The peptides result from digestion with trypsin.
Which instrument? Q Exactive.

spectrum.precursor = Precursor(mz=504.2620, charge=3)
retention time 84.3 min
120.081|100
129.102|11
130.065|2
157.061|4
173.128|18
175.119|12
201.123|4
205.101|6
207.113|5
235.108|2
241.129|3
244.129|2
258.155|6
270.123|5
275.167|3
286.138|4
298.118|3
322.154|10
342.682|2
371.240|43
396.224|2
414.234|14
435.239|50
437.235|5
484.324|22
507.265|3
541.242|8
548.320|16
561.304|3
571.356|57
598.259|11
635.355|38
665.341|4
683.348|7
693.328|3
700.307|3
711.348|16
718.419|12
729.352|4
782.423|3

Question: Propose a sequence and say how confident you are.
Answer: EWKDGLFSILM(+15.99)R, secure

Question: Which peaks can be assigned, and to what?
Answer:
Imm-F 120.081
y5-64 571.356
y3 435.239
y3-64 371.240
y5 635.355
y4-64 484.324
int SI-28 173.128
y4 548.320
b6-18 711.348
int KDGL 414.234
y6-64 718.419
y1 175.119
b5-18 598.259
y2 322.154
b4-18 541.242
y2-64 258.155
int FS-28 207.113
int SI 201.123
int DGL 286.138
b6 729.352
y6 782.423
b2-18 298.118
int KD 244.129
int FS 235.108

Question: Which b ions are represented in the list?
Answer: b6.

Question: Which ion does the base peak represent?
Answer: m/z 120.081 corresponds to Imm-F, i.e. the immonium ion of phenylalanine.